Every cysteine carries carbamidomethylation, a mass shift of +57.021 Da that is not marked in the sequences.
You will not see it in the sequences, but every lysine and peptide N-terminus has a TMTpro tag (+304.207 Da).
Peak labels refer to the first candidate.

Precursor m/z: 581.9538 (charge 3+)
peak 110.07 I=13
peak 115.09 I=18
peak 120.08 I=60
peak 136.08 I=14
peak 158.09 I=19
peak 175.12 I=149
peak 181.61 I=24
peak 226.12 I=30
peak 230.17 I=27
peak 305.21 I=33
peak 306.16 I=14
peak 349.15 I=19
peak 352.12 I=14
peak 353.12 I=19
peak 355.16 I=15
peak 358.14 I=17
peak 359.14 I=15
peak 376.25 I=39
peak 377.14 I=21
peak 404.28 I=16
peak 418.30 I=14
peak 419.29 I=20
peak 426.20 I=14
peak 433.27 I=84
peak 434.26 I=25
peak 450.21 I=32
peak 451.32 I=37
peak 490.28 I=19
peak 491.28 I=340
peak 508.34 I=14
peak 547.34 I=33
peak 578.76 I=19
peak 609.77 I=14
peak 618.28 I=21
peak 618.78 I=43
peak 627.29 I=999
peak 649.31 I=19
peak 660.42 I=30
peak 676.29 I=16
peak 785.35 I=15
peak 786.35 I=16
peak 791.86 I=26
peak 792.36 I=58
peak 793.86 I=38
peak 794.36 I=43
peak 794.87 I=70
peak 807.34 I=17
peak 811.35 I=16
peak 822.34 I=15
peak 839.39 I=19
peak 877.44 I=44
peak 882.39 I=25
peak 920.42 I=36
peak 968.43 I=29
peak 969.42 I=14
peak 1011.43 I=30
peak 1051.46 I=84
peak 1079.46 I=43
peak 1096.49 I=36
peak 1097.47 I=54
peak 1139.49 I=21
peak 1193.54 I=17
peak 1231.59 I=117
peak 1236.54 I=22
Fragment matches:
ion	m/z
y1	175.12
y2	306.16
y7	877.44
y9^2+	578.76
y10^2+	627.29
b1	376.25
b2	491.28
y1-NH3	158.09
y5-NH3	676.29
y8-NH3	1011.43
y9-NH3	1139.49
y10-NH3	1236.54
y10-H2O^2+	618.28
y10-NH3^2+	618.78
internal PQ	226.12
internal PQE(+21.98)	377.14
cleaved tag	305.21
Peptide: ADPQEAINCLMR, carrying a sodium ion in place of a proton (+21.982 Da) at an undetermined site - fairly high
Organism: Homo sapiens
Precursor neutral mass: 1742.840 Da

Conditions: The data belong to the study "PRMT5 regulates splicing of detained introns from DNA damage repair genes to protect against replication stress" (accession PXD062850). Origin (species): Homo sapiens. Sample conditions: material: Merkel cell carcinoma cells. Enzyme: trypsin. Note that the data were acquired on Orbitrap Eclipse with HCD fragmentation.